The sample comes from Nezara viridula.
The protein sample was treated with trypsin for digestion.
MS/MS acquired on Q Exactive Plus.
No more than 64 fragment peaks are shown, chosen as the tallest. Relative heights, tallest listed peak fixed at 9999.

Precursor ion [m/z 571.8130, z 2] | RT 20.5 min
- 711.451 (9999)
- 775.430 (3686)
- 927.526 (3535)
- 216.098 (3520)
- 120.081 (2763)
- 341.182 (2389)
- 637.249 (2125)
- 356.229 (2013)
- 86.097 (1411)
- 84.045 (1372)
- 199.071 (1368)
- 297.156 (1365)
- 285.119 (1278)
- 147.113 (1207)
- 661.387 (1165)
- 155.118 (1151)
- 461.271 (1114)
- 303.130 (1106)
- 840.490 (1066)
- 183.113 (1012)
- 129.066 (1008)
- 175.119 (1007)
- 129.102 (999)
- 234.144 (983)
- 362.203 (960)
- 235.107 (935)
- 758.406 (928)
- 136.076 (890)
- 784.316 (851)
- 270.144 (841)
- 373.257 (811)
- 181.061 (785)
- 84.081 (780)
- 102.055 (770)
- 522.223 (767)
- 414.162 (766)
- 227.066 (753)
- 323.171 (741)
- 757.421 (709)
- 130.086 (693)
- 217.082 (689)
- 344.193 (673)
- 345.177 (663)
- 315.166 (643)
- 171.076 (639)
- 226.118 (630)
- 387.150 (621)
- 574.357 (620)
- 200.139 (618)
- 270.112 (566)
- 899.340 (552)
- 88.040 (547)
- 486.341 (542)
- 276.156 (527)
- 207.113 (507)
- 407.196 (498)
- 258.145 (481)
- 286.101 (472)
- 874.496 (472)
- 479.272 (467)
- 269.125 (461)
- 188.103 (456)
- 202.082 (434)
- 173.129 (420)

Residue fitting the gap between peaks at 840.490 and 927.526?
The gap equals 87.036 and corresponds to serine (S), which has a residue mass of 87.032.

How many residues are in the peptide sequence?
10 amino acid residues.

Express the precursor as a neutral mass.
1141.611 Da, found by subtracting 1.00728 from the m/z and multiplying the difference by 2.

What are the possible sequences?
TNSEPQIVVR
ID confidence: 0.99

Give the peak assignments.
mz,ion
84.045,immonium E-H2O
86.097,immonium L/I
102.055,immonium E
175.119,y1
188.103,a2
199.071,b2-NH3
216.098,b2
285.119,b3-H2O
286.101,b3-NH3
303.130,b3
356.229,y6²⁺
373.257,y3
414.162,b4-H2O
486.341,y4
711.451,y6
840.490,y7
927.526,y8